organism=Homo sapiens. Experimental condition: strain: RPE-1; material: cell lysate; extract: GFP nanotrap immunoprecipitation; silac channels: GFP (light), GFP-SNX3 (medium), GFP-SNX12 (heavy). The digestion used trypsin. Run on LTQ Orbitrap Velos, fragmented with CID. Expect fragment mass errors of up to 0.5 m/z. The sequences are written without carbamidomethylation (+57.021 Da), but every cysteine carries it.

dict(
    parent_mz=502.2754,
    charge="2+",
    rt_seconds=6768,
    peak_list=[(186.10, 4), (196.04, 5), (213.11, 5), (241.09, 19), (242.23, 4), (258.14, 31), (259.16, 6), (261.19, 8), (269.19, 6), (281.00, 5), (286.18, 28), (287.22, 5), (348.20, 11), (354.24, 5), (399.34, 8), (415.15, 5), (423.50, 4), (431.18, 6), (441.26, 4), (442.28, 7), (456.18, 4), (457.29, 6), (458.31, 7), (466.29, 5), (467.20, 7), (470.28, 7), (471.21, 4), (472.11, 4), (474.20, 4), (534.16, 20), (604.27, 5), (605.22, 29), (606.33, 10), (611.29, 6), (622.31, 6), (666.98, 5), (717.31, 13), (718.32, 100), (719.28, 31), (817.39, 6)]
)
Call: WVLAWYR(+10)
ID confidence: 0.99
Modified residues: a heavy SILAC label on R7 | Formula: C45[13C]6H68N8[15N]4O9 | Theoretical neutral mass: 1002.5315 Da | Share of listed intensity explained: 63% | From protein: Mannosyl-oligosaccharide glucosidase (MOGS, Q13724) | Observed mass: 1002.536 Da | Order not fixed by the main ion series: Y6-R7
What each peak is:
- a2, 258.14
- b2, 286.18
- y2, 348.20
- b3, 399.34
- a4, 442.28
- b4, 470.28
- y3, 534.16
- y4, 605.22
- y4 isotope, 606.33
- y5, 718.32
- y5 isotope, 719.28
- y6, 817.39